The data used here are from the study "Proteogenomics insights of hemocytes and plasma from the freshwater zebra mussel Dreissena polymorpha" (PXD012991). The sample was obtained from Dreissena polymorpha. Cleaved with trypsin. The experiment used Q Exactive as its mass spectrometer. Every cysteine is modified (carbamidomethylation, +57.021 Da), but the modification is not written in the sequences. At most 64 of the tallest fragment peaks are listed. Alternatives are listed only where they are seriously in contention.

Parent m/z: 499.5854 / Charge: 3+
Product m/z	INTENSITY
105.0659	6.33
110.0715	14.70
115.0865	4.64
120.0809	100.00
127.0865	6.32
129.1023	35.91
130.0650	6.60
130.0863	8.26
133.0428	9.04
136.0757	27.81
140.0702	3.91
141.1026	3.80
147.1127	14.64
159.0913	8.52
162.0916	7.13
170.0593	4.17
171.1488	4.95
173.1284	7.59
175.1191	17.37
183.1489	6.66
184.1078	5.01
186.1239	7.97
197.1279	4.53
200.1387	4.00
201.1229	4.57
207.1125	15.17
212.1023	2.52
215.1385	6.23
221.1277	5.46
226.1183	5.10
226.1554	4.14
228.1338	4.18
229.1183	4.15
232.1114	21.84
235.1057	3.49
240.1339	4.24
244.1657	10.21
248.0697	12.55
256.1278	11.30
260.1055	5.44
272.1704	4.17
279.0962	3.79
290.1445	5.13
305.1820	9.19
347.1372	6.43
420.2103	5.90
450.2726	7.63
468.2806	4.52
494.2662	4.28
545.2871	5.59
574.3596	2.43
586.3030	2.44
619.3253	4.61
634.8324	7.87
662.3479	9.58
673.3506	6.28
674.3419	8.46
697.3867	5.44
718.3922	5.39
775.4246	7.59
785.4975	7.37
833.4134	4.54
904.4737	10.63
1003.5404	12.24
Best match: FSCVVEINKDTGK
Estimated confidence: 0.99
Not ruled out: n/a
Elemental formula: C64H105N17O22S
Cleavages seen: 8 of 12
Order taken from the database: F1-S2, C3-V4, N8-K9, T11-G12
Labelled peaks: 120.08 [F immonium], 129.10 [y1-18], 130.09 [y1-17], 133.04 [C(cam) immonium], 147.11 [y1], 186.12 [y2-18], 207.11 [a2], 235.11 [b2], 305.18 [y3], 347.14 [internal SCV], 420.21 [y4], 662.35 [y6], 775.42 [y7], 904.47 [y8], 1003.54 [y9]